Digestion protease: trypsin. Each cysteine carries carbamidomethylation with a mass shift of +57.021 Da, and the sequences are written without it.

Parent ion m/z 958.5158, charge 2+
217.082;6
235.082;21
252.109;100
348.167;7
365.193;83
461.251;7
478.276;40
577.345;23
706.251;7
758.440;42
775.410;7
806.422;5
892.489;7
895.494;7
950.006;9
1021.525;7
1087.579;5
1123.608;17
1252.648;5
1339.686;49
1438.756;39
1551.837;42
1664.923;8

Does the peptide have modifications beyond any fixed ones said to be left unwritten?
No modifications to list.

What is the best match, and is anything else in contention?
NHIIVSEVEHPATIASAK (0.99)

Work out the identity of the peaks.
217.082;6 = internal SE
235.082;21 = b2-NH3+
252.109;100 = b2+
348.167;7 = b3-NH3+
365.193;83 = b3+
461.251;7 = b4-NH3+
478.276;40 = b4+
577.345;23 = b5+
706.251;7 = ?
758.440;42 = y8+
775.410;7 = b7-H2O+
806.422;5 = b15++
892.489;7 = b8+
895.494;7 = y9+
950.006;9 = parent-NH3++
1021.525;7 = b9+
1087.579;5 = ?
1123.608;17 = y11+
1252.648;5 = y12+
1339.686;49 = y13+
1438.756;39 = y14+
1551.837;42 = y15+
1664.923;8 = y16+

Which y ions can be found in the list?
y8, y9, y11, y12, y13, y14, y15 and y16.

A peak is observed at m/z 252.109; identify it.
Peak at m/z 252.109, assigned b2+: the first 2 residues (NH), charge 1+.